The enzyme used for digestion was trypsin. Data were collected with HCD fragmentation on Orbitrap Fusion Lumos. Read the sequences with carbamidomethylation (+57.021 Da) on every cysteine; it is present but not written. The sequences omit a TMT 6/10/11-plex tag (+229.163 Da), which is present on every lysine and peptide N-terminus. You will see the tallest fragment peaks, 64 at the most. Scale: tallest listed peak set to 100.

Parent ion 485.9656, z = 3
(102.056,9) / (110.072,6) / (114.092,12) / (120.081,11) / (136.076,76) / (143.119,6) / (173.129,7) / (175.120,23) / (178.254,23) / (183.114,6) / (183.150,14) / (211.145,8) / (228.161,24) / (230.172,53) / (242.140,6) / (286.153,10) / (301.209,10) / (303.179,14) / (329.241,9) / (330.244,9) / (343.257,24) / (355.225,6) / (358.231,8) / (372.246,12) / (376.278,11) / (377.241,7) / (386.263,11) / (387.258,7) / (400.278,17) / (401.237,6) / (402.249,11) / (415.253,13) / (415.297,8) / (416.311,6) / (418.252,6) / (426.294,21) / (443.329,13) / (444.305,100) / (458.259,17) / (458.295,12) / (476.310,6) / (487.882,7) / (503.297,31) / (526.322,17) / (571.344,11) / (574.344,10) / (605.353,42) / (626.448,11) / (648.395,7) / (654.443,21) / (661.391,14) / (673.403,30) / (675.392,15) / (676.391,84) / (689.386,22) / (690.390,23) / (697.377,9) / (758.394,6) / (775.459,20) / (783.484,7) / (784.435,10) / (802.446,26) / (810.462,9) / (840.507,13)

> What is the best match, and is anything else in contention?
LTPIEGLTVQR, 99%

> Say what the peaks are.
[(102.056, "immonium E"), (175.120, "y1"), (230.172, "tag ion"), (286.153, "y2-NH3"), (303.179, "y2"), (343.257, "b1"), (402.249, "y3"), (416.311, "a2"), (426.294, "b2-H2O"), (444.305, "b2"), (503.297, "y4"), (626.448, "a4"), (654.443, "b4"), (673.403, "y6"), (783.484, "b5"), (784.435, "y7-H2O"), (802.446, "y7"), (840.507, "b6")]